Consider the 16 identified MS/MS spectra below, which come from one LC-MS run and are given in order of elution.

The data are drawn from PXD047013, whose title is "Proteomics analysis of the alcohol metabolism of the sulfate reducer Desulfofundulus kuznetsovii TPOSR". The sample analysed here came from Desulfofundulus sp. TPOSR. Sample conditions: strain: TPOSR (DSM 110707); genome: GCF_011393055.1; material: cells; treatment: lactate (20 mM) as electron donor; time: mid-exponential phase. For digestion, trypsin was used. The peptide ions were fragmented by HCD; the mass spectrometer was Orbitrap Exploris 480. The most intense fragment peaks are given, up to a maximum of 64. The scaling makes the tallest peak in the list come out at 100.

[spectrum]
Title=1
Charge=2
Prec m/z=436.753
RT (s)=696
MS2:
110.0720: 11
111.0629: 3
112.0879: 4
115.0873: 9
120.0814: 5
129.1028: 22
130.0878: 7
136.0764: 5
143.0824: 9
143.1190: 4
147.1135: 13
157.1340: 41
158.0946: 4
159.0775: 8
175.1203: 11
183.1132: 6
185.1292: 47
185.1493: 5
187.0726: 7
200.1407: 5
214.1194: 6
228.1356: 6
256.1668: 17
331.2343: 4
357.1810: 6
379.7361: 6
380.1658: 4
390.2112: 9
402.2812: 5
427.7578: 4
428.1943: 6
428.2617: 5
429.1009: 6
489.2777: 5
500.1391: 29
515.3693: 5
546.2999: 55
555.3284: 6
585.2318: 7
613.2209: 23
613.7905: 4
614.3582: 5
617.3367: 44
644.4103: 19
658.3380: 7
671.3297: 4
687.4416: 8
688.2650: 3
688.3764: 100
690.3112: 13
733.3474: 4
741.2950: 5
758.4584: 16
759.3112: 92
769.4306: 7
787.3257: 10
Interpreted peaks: 112.09: imm R-17, 115.09: int(AA-28), 143.08: int(AA), 157.13: a2, 158.09: y1-17, 175.12: y1, 185.13: b2, 214.12: int(VN), 228.14: int(AGV), 256.17: b3, 390.21: y3, 489.28: y4, 546.30: y5, 617.34: y6, 688.38: y7
Top candidate: LAAAGVNTR (prob. 99%)
Mods: none
Calculated monoisotopic mass: 871.4876 Da
Cleavages seen: 6 of 8

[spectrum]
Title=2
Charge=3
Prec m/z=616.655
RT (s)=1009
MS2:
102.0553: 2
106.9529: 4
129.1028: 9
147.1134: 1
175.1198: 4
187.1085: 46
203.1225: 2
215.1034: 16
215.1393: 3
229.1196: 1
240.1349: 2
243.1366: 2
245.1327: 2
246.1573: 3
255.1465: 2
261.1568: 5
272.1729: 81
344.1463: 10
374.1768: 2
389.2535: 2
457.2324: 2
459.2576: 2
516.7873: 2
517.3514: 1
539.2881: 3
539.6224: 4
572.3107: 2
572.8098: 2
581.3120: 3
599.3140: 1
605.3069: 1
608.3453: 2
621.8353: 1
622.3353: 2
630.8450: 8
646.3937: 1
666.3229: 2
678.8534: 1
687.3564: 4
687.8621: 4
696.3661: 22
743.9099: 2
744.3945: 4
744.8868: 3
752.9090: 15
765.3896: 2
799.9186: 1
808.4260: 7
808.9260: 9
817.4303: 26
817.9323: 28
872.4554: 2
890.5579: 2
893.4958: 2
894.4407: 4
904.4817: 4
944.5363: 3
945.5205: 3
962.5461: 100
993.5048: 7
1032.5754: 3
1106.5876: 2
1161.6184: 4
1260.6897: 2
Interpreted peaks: 102.06: imm E, 129.10: y1-18, 147.11: y1, 187.11: a2, 215.10: b2, 215.14: int(EI-28), 229.12: int(VE), 243.14: int(EI), 245.13: int(IM), 261.16: y2, 344.15: b3, 374.18: int(EIM), 389.25: y3, 457.23: b4, 516.79: y8^2, 517.35: y4, 572.31: y9-18^2, 572.81: y9-18^2 13C, 581.31: y9^2, 621.84: y10-18^2, 622.34: y10-17^2, 630.85: y10^2, 646.39: y5, 687.36: y11-18^2, 687.86: y11-17^2, 696.37: y11^2, 743.91: y12-18^2, 744.39: y12-17^2, 752.91: y12^2, 808.43: y13-18^2, 808.93: y13-17^2, 817.43: y13^2, 817.93: y13^2 13C, 904.48: y7, 1032.58: y8, 1161.62: y9, 1260.69: y10
Top candidate: DVEIMVEKEEEKKNK (prob. 99%)
Mods: none
Calculated monoisotopic mass: 1846.9346 Da
Cleavages seen: 12 of 14

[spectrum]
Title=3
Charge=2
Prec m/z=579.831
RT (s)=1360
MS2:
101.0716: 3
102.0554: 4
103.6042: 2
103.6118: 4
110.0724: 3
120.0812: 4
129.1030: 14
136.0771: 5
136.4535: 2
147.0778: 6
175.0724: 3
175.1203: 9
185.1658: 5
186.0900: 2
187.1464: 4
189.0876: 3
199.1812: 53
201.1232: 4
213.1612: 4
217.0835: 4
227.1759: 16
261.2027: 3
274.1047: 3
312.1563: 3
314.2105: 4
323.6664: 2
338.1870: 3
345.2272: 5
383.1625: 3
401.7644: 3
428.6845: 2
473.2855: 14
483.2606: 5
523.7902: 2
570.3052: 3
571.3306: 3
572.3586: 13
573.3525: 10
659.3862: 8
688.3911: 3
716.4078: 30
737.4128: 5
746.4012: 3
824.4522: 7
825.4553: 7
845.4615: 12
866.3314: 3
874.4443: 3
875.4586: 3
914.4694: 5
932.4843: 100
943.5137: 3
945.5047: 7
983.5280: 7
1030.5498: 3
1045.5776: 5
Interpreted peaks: 102.06: imm E, 175.12: y1, 186.09: int(GAG), 189.09: int(SE-28), 199.18: a2, 201.12: int(IS), 217.08: int(SE), 227.18: b2, 274.10: int(SEG), 314.21: b3, 345.23: y3, 473.29: y5, 572.36: y6, 659.39: y7, 716.41: y8, 845.46: y9, 914.47: y10-18, 932.48: y10, 1045.58: y11
Top candidate: LISEGSVGAGLR (prob. 99%)
Mods: none
Calculated monoisotopic mass: 1157.6404 Da
Cleavages seen: 9 of 11

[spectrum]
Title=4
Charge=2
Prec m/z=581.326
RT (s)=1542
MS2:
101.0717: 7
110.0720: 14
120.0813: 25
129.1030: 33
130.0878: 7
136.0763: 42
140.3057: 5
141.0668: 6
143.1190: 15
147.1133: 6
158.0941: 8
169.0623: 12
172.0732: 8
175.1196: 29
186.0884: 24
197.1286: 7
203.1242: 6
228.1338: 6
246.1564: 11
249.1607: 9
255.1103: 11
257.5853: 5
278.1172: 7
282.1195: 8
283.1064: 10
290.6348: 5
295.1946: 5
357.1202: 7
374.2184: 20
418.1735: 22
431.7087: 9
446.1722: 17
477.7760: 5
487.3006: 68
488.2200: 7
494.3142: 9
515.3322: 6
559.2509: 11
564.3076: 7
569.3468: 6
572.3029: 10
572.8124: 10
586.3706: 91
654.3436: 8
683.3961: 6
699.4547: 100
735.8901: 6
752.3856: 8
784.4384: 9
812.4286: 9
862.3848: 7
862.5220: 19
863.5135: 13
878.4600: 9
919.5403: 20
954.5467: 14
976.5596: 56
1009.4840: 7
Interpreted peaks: 101.07: imm Q, 136.08: imm Y, 158.09: a2, 169.06: b2-17, 172.07: int(NG), 175.12: y1, 186.09: b2, 246.16: y2, 278.12: int(GGY), 282.12: b4-18, 283.11: b4-17, 374.22: y3, 446.17: b5-17, 487.30: y4, 559.25: b6-17, 569.35: y5-17, 572.81: precursor-17^2, 586.37: y5, 699.45: y6, 862.52: y7, 919.54: y8, 976.56: y9
Top candidate: ANGGYLVLQAR (prob. 99%)
Mods: none
Calculated monoisotopic mass: 1160.6302 Da
Cleavages seen: 9 of 10

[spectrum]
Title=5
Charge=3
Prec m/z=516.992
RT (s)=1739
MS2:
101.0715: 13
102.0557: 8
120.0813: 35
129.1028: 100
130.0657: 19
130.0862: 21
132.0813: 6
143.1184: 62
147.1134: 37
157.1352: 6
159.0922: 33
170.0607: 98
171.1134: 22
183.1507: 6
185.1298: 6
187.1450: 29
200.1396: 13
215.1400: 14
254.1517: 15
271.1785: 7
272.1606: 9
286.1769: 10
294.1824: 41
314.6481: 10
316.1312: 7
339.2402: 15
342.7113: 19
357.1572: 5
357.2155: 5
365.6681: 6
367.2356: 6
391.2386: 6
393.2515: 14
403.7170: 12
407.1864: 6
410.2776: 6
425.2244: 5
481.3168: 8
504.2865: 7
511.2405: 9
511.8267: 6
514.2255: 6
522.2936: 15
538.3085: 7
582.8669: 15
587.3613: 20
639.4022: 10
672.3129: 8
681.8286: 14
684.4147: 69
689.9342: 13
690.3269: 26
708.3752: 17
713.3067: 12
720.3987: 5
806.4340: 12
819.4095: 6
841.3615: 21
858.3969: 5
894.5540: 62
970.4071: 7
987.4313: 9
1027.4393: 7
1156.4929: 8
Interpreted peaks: 129.10: y1-18, 130.09: y1-17, 143.12: a2, 147.11: y1, 171.11: b2, 254.15: b3-18, 271.18: int(AAK), 272.16: b3, 286.18: int(TIA), 294.18: y5^2, 339.24: int(KPL), 342.71: y6^2, 357.22: int(TIAA), 367.24: b4-18, 391.24: y3, 410.28: int(AKPL), 425.22: int(PPVM), 511.83: y9^2, 538.31: int(PPVMI), 582.87: y11^2, 587.36: y5, 639.40: y12^2, 684.41: y6, 689.93: y13^2, 894.55: y8
Top candidate: GLTIAAKPLPPVMIK (prob. 99%)
Mods: none
Calculated monoisotopic mass: 1547.9473 Da
Cleavages seen: 9 of 14

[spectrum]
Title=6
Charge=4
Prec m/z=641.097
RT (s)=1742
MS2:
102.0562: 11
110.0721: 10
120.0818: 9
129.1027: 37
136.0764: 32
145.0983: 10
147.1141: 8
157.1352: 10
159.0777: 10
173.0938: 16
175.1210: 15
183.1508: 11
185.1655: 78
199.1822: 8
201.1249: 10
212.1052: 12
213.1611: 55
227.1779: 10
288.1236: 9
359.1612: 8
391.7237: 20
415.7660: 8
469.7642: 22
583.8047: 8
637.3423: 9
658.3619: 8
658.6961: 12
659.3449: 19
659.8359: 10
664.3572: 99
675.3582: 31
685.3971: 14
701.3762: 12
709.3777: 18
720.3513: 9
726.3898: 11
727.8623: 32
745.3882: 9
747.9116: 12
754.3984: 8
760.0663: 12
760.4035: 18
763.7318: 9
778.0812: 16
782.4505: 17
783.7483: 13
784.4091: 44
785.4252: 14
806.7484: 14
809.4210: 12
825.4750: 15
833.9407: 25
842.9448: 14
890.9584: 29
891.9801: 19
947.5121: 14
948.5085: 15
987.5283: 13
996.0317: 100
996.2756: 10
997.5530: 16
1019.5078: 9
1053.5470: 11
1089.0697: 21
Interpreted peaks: 102.06: imm E, 110.07: imm H, 136.08: imm Y, 145.10: int(AT-28), 159.08: int(TG), 173.09: int(AT), 175.12: y1, 185.17: a2, 199.18: int(II-28), 213.16: b2, 227.18: int(II), 359.16: int(ATGE), 469.76: y7^2, 659.34: y10^2, 664.36: y16^3, 726.39: y18^3, 727.86: y11^2, 760.07: y19^3, 760.40: y19^3 13C, 783.75: y20^3, 784.41: y12^2, 833.94: y13^2, 890.96: y14^2, 947.51: y15^2, 987.53: y16-17^2, 996.03: y16^2, 1053.55: y8, 1089.07: y18^2
Top candidate: VLATGEPLNVLHTYDEHDRIIR (prob. 99%)
Mods: none
Calculated monoisotopic mass: 2560.3398 Da
Cleavages seen: 13 of 21

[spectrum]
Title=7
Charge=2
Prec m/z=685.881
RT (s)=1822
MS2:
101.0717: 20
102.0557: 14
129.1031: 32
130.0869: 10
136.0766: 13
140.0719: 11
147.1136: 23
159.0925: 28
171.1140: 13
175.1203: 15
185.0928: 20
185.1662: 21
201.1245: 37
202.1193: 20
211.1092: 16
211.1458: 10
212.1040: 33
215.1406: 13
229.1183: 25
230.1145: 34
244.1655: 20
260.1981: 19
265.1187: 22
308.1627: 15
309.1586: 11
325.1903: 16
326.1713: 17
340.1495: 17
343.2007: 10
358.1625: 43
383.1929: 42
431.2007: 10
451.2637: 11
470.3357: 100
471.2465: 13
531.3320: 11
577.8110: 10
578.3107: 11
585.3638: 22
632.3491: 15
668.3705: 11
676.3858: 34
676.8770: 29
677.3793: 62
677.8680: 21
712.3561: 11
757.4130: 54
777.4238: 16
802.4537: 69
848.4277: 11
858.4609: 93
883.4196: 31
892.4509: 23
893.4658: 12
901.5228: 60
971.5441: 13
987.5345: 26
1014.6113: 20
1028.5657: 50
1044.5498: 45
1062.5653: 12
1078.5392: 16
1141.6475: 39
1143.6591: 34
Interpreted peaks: 101.07: a1, 129.10: y1-18, 130.09: y1-17, 147.11: y1, 171.11: int(LG), 202.12: a2, 211.15: int(PL), 212.10: b2-18, 215.14: int(TL), 230.11: b2, 260.20: y2, 325.19: b3-18, 326.17: b3-17, 343.20: b3, 383.19: b4-17, 470.34: y4, 585.36: y5, 676.88: precursor-18^2, 757.41: y7, 858.46: y8, 883.42: b9-18, 971.54: y9, 1028.57: y10, 1141.65: y11
Top candidate: QTLGLTGDDPLIK (prob. 99%)
Mods: none
Calculated monoisotopic mass: 1369.7453 Da
Cleavages seen: 9 of 12

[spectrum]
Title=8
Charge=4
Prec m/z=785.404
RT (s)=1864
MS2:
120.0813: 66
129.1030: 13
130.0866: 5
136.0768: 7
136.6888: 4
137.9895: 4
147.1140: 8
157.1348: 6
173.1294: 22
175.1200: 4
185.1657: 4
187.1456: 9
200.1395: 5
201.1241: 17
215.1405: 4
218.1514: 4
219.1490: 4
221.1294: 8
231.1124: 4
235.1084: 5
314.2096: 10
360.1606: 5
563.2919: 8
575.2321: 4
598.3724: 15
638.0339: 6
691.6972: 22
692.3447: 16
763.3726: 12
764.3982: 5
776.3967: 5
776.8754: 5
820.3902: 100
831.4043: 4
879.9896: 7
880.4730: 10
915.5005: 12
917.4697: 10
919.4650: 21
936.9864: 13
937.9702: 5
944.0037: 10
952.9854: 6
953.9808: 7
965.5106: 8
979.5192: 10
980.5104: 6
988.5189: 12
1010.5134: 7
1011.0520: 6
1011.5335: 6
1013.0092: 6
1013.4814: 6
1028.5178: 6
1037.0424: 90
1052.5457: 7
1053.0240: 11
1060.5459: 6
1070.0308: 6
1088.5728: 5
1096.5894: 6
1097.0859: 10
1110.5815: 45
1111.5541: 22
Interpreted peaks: 120.08: imm F, 129.10: y1-18, 130.09: y1-17, 147.11: y1, 173.13: a2, 200.14: y2-18, 201.12: b2, 218.15: y2, 314.21: b3, 563.29: y5, 691.70: b20^3, 692.34: y6, 763.37: y7, 820.39: y8, 879.99: b16^2, 915.50: b17^2, 919.47: y9, 944.00: b18^2, 979.52: b19^2, 1028.52: b20-17^2, 1037.04: b20^2, 1110.58: b21^2
Top candidate: TVLVFAKGEKAREAEEAGADFVGAEDMVAK (prob. 90%)
Mods: none
Calculated monoisotopic mass: 3137.5703 Da
Cleavages seen: 14 of 29

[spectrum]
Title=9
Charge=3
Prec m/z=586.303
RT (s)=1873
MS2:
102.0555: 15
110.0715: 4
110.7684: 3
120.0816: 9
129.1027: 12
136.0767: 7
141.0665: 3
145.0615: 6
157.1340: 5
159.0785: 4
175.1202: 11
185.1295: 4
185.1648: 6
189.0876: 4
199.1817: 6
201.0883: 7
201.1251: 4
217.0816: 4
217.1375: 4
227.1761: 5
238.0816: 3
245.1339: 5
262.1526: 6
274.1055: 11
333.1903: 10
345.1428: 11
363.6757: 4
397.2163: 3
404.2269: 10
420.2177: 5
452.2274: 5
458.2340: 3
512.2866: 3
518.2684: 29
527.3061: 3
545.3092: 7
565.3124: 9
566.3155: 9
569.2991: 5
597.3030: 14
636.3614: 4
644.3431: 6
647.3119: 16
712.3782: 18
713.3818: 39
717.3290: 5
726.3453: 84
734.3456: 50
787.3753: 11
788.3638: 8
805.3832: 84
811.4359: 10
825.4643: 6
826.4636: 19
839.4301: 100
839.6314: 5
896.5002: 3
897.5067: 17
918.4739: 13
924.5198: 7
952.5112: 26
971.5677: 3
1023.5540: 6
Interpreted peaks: 102.06: imm E, 141.07: int(AS-18), 157.13: int(IA-28), 159.08: int(AS), 175.12: y1, 185.13: int(IA), 189.09: int(DT-28), 199.18: int(LI-28), 217.08: int(DT), 227.18: int(LI), 262.15: y2, 333.19: y3, 363.68: b6^2, 404.23: y4, 420.22: b7^2, 518.27: y5, 597.30: b5, 647.31: y6, 726.35: b6, 734.35: y7, 787.38: y8-18, 788.36: y8-17, 805.38: y8, 811.44: a7, 839.43: b7, 918.47: y9, 924.52: a8, 952.51: b8, 1023.55: b9
Top candidate: (-17.03)-QRDTLELIASENAASR (prob. 99%)
Mods: cyclisation to pyroglutamate on the N-terminus
Calculated monoisotopic mass: 1755.8751 Da
Cleavages seen: 11 of 15

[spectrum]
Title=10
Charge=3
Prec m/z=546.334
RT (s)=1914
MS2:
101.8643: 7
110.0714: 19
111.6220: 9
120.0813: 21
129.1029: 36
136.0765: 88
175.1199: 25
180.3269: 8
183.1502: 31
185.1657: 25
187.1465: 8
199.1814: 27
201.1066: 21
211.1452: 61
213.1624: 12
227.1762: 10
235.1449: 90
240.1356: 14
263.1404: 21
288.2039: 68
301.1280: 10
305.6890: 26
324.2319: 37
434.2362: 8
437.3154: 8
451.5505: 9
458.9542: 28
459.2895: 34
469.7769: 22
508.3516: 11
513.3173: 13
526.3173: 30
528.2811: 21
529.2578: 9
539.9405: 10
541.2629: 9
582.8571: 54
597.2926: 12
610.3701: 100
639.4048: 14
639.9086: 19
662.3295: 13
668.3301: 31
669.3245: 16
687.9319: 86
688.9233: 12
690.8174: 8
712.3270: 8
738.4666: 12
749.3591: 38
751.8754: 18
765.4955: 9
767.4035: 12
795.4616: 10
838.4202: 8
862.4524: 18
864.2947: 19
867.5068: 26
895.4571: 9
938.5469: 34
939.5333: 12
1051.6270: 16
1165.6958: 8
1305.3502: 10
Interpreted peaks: 136.08: imm Y, 175.12: y1, 183.15: int(PL-28), 199.18: int(LI-28), 211.15: int(PL), 227.18: int(LI), 235.14: a2, 263.14: b2, 288.20: y2, 305.69: y5^2, 324.23: int(PLI), 437.32: int(PLIL), 458.95: y12^3, 459.29: y12^3 13C, 469.78: y8^2, 508.35: int(PLILA), 513.32: y4, 526.32: y9^2, 582.86: y10^2, 610.37: y5, 639.40: y11^2, 639.91: y11^2 13C, 687.93: y12^2, 738.47: y6, 867.51: y7, 938.55: y8, 1051.63: y9
Top candidate: YVPLILAEKPPQLR (prob. 99%)
Mods: none
Calculated monoisotopic mass: 1635.9712 Da
Cleavages seen: 11 of 13

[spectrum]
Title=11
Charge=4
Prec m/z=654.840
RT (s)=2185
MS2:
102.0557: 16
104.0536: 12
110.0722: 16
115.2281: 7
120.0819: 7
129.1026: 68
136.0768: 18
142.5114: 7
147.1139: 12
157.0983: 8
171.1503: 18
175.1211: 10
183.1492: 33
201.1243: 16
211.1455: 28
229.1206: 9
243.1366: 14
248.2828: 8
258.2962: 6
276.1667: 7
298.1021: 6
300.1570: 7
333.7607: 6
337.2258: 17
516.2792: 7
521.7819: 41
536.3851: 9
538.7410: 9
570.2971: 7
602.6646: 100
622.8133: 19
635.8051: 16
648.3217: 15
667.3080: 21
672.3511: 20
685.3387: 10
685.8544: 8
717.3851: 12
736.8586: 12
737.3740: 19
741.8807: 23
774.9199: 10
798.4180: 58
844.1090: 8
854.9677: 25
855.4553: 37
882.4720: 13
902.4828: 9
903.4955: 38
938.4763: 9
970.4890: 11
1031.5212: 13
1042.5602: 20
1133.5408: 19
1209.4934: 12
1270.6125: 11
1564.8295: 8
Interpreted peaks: 102.06: imm E, 129.10: y1-18, 147.11: y1, 521.78: y9^2, 570.30: y10-18^2, 622.81: y11^2, 672.35: y12^2, 717.39: y6, 736.86: y13^2, 902.48: b8, 970.49: y17-17^2, 1031.52: b9, 1042.56: y9
Top candidate: STEKTILEELEVSDPDLADEVRK (prob. 90%)
Mods: none
Calculated monoisotopic mass: 2615.3178 Da
Cleavages seen: 8 of 22

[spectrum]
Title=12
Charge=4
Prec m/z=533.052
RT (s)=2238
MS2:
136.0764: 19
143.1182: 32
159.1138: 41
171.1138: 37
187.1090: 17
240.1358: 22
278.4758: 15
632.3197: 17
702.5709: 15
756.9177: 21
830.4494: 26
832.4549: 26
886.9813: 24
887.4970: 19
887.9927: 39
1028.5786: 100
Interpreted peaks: 143.12: a2, 159.11: int(SV-28), 171.11: b2, 187.11: int(SV), 240.14: b3-18, 756.92: y13^2, 830.45: y14^2, 832.45: y7, 1028.58: y9
Top candidate: VASVLFFSHLPVTELEGKR (prob. 90%)
Mods: none
Calculated monoisotopic mass: 2128.1681 Da
Cleavages seen: 5 of 18

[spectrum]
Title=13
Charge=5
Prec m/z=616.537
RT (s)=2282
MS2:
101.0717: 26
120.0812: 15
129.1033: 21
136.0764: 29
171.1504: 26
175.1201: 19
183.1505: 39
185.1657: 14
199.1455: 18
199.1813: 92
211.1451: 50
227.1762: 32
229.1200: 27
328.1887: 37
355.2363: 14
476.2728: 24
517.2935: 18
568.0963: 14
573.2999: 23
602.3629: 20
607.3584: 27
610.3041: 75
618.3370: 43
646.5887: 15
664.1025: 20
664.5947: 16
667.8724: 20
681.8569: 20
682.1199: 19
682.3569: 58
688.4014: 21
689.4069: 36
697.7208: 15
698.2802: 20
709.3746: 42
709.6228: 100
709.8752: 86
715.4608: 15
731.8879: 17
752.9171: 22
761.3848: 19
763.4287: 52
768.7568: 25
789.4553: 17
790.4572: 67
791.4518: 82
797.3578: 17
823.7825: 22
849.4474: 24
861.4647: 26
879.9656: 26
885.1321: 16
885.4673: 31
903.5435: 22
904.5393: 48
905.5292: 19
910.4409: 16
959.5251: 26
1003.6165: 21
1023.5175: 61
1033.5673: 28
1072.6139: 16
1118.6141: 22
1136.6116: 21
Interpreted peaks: 101.07: imm Q, 136.08: imm Y, 175.12: y1, 199.18: a2, 227.18: b2, 355.24: b3, 602.36: y5, 618.34: y10^2, 667.87: y11^2, 752.92: y13^2, 768.76: y20^3, 861.46: y22^3, 885.13: y23^3, 885.47: y23^3 13C, 959.53: y8, 1072.61: y9
Top candidate: LIQAADYDVEKAEKGIVYIDEIDKIAR (prob. 90%)
Mods: none
Calculated monoisotopic mass: 3077.6285 Da
Cleavages seen: 12 of 26

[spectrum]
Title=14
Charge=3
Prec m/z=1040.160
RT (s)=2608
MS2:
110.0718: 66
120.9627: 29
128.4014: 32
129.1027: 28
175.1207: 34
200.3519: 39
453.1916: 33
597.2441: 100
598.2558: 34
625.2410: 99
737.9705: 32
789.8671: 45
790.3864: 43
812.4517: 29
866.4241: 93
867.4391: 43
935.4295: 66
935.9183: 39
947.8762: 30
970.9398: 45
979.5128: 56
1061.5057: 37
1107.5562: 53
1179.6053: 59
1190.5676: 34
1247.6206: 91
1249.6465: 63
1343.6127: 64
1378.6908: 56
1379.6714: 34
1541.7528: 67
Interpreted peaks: 110.07: imm H, 175.12: y1, 453.19: int(WEH), 597.24: a5, 625.24: b5, 866.42: y8, 935.43: b15^2, 970.94: b16^2, 979.51: y9, 1107.56: y10, 1190.57: y21-17^2, 1247.62: y22^2, 1249.65: y12, 1343.61: b11, 1378.69: y13, 1541.75: y14
Top candidate: GDWEHPYLTLMPHYEAAQIGVFGEMAR (prob. 90%)
Mods: none
Calculated monoisotopic mass: 3117.4477 Da
Cleavages seen: 10 of 26

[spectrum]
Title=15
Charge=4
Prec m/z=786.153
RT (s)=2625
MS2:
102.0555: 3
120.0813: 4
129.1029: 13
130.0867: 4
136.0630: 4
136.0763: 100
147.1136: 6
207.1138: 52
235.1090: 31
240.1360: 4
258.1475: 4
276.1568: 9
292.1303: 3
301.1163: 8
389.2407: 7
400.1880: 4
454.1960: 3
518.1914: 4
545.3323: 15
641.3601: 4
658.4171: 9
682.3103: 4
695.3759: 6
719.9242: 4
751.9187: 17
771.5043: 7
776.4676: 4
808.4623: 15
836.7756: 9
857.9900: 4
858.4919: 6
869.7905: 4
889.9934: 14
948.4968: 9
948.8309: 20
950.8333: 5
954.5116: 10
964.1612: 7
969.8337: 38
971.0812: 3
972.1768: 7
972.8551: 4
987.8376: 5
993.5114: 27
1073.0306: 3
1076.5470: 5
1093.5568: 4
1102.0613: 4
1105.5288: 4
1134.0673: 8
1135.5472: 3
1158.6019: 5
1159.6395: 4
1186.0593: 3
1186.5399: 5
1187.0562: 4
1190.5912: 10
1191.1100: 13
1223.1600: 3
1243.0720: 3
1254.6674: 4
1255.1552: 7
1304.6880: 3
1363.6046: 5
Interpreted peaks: 102.06: imm E, 129.10: y1-18, 130.09: y1-17, 136.08: imm Y, 147.11: y1, 207.11: a2, 235.11: b2, 258.15: y2-18, 276.16: y2, 292.13: b3, 301.12: int(GNE), 389.24: y3, 400.19: int(GNEV), 518.19: b5-17, 545.33: y5, 658.42: y6, 682.31: b12^2, 695.38: y12^2, 719.92: y13-64^2, 751.92: y13^2, 771.50: y7, 776.47: y14-64^2, 808.46: y14^2, 836.78: y21^3, 857.99: y15-64^2, 858.49: y15-64^2 13C, 869.79: y22^3, 889.99: y15^2, 950.83: y24^3, 954.51: y16^2, 969.83: y25^3, 993.51: y26^3, 1076.55: y18^2, 1102.06: y19-64^2, 1105.53: b10, 1134.07: y19^2, 1158.60: y20-64^2, 1186.06: b20^2, 1190.59: y20^2, 1254.67: y21^2, 1363.60: b12
Top candidate: YAGNEVKIDDEEYLIM(+15.99)READILGVIEK (prob. 99%)
Mods: oxidation on M16
Calculated monoisotopic mass: 3140.5587 Da
Cleavages seen: 20 of 26

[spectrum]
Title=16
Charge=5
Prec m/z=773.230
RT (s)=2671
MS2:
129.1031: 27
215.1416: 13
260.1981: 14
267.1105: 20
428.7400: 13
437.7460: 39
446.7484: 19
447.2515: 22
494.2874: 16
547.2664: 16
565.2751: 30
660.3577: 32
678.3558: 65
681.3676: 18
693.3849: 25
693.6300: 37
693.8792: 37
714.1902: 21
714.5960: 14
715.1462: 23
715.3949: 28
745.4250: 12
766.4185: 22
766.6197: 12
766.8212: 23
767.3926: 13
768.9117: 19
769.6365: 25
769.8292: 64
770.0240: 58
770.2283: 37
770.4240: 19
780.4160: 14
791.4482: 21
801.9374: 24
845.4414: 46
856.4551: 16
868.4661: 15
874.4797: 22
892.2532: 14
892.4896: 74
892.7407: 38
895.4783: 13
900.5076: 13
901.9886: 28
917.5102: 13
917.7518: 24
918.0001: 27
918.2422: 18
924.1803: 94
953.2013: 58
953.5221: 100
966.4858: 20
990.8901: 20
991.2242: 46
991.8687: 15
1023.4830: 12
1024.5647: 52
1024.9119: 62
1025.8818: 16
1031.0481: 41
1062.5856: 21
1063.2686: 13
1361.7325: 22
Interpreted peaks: 129.10: y1-18, 215.14: int(IT), 260.20: y2, 267.11: b2, 437.75: b8-18^2, 446.75: b8^2, 494.29: b9-18^2, 547.27: b5-18, 565.28: b5, 660.36: b6-18, 678.36: b6, 681.37: y11^2, 745.43: y12^2, 769.64: precursor-18^5, 769.83: precursor-17^5, 770.02: precursor-17^5 13C, 770.23: precursor-17^5 13C2, 770.42: precursor-17^5 13C3, 780.42: y6, 791.45: b7, 874.48: b8-18, 892.49: b8, 924.18: y23^3, 953.20: y24^3, 990.89: y25^3, 991.22: y25^3 13C, 1024.56: y26^3, 1361.73: y11
Top candidate: EHGLQIITLSPEEKAAWDKILKPIQDKYVEELK (prob. 90%)
Mods: none
Calculated monoisotopic mass: 3861.0928 Da
Cleavages seen: 11 of 32